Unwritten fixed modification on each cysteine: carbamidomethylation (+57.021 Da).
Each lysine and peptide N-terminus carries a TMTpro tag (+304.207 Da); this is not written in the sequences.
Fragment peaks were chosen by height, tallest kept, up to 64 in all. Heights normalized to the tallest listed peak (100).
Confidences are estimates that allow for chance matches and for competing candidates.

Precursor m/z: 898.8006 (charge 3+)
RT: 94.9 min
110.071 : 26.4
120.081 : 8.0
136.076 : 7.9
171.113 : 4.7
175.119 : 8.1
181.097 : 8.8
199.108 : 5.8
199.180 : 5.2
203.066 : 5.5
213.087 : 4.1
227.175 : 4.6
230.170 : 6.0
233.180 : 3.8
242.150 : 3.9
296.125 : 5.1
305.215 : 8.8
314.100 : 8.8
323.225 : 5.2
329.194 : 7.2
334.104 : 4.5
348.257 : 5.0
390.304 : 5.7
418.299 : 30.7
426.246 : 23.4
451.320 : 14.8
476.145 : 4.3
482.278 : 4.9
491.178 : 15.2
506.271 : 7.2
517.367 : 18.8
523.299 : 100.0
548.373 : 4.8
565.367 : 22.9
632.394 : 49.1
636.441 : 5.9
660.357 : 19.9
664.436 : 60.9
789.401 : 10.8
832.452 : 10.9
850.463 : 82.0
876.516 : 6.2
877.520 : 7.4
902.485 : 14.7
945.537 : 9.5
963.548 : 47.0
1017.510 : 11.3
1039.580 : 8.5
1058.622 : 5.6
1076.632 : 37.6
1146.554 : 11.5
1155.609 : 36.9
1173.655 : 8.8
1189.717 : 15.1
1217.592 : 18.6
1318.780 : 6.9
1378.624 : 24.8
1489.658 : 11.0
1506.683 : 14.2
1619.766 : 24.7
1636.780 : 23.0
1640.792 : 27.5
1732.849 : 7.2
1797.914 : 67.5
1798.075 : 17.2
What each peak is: 175.119 is y1+ +R, 329.194 is y3+ +PG, 426.246 is y4+ +P, 523.299 is y5+ +P, 660.357 is y6+ +H, 789.401 is y7+ +E, 902.485 is y8+ +I, 1017.510 is y9+ +D, 1146.554 is y10+ +E, 1217.592 is y11+ +A, 418.299 is b1+ +L, 517.367 is b2+ +V, 632.394 is b3+ +D, 850.463 is b4+ +W[+31.9898], 963.548 is b5+ +I, 1076.632 is b6+ +I, 1189.717 is b7+ +L, 506.271 is y5-NH3+, 832.452 is b4-H2O+, 945.537 is b5-H2O+, 1058.622 is b6-H2O+, 390.304 is a1+, 199.180 is internal II-CO, 227.175 is internal II, 242.150 is internal LQ, 334.104 is internal DW[+31.9898], 476.145 is internal CAED, 110.071 is imm(H), 305.215 is intact tag
Candidate peptides:
* LVDW[+31.9898]IILQCAEDIEHPPPGR - 0.90
Elemental formula: C114[13C]7H189N29[15N]2O36S
Calculated mass: 2693.3808 Da
Cleavages seen: 17 of 19
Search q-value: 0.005
Protein's organism: Rattus norvegicus
Observed mass: 2693.380 Da
Residues the ladder does not order: Q8-C9, P18-G19

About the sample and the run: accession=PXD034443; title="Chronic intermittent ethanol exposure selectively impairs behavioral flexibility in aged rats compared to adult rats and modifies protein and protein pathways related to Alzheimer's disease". The sample was prepared from Rattus norvegicus. Experimental condition: material: hippocampus; time: aged (70 weeks old at start); tmt mix: ethanol gavage and water gavage rats; fraction: 2. Cleaved with trypsin. Instrument of acquisition: Q Exactive HF.